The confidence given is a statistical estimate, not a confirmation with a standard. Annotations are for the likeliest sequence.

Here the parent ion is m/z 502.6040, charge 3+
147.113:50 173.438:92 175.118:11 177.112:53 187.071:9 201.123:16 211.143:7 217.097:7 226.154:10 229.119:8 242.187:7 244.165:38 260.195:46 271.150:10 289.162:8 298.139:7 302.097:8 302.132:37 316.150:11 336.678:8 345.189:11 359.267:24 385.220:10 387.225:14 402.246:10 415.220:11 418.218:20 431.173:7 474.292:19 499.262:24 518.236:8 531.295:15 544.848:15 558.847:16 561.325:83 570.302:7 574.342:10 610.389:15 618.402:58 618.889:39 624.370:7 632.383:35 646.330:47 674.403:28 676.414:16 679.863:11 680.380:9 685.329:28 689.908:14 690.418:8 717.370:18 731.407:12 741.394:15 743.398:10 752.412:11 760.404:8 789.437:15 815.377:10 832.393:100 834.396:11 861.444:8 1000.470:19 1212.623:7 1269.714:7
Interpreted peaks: 147.113 y(1), 242.187 y(2)-H2O, 260.195 y(2), 298.139 internal DLS-H2O, 302.097 internal DAD, 302.132 internal SDV, 316.150 internal DLS, 359.267 y(3), 385.220 internal RID, 415.220 internal LSDV, 418.218 b(3), 474.292 y(4), 499.262 internal NRID, 531.295 b(4), 561.325 y(5), 646.330 b(5), 674.403 y(6), 679.863 y(12)^2+, 717.370 b(6), 789.437 y(7), 815.377 b(7)-NH3, 832.393 b(7)
Peptide candidates:
1. FNRIDADLSDVLK, high
Chemical formula: C66H108N18O22 | Calculated mass: 1504.7886 Da | Bonds covered: 11 of 12 | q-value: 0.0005 | Stretches of unproven order: N2-R3

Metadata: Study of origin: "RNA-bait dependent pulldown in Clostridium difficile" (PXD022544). The sample comes from Clostridioides difficile 630. Experimental condition: strain: 630; material: cell lysate; extract: RNA-bait pull-down eluate (streptavidin beads). Digestion enzyme: trypsin. For these measurements the instrument was Orbitrap Fusion and fragmentation was done by HCD.